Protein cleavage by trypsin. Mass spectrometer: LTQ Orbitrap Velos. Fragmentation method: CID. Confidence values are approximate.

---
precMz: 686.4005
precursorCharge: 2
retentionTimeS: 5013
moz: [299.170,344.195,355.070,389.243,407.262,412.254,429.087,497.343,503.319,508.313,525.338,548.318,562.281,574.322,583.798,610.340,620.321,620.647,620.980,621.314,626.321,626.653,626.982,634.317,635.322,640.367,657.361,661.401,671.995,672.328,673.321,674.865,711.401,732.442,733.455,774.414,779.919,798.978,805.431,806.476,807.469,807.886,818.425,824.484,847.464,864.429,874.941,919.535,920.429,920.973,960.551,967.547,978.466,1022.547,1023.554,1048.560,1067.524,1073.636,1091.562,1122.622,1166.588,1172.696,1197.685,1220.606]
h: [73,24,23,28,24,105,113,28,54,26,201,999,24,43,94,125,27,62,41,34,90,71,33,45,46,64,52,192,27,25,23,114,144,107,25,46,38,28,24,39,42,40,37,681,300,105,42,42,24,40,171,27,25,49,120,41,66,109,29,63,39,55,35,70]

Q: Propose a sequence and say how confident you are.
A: AQVLIDALPYIR
Probability: 0.99

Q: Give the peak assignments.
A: 299.170 b3+, 412.254 b4+, 497.343 a5+, 508.313 b5-NH3+, 525.338 b5+, 548.318 y4+, 640.367 b6+, 661.401 y5+, 711.401 b7+, 732.442 y6+, 806.476 b8-H2O+, 824.484 b8+, 847.464 y7+, 960.551 y8+, 1073.636 y9+, 1172.696 y10+, 1197.685 b11+